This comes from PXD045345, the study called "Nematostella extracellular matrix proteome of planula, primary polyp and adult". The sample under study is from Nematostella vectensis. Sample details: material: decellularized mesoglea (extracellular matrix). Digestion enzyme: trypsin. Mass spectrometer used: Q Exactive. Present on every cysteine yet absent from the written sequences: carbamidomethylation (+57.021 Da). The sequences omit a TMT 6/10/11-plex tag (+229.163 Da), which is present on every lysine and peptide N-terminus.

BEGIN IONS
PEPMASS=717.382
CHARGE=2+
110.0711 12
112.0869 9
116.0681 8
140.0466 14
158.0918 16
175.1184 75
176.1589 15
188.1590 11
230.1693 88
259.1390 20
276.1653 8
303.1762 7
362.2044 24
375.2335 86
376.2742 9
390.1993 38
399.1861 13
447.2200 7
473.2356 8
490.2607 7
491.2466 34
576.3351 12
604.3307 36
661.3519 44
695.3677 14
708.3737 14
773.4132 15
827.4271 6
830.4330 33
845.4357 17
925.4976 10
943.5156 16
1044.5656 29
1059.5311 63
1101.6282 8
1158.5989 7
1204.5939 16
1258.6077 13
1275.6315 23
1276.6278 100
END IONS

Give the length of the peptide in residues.
11 amino acid residues.

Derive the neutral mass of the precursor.
The m/z less the proton mass (1.00728), all multiplied by 2, is 1432.749 Da.

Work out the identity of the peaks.
  112.0869 immonium R-17
  158.0918 y1-17
  175.1184 y1
  230.1693 intact tag
  259.1390 y2-17
  276.1653 y2
  362.2044 a1
  375.2335 y3
  390.1993 b1
  399.1861 int(PSVD)
  473.2356 b2-18
  490.2607 y4
  491.2466 b2
  576.3351 a3
  604.3307 b3
  661.3519 b4
  708.3737 p-18^2
  773.4132 y7
  827.4271 b6-18
  830.4330 y8
  845.4357 b6
  943.5156 y9
  1044.5656 y10
  1059.5311 b8
  1158.5989 b9

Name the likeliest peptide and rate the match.
* CTLGPSVDVTR: 99%

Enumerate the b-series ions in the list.
b1, b2, b3, b4, b6, b8 and b9.

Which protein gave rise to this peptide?
Uncharacterized protein (NEMVEDRAFT_v1g237598, A7SYK6), residues 182 to 192.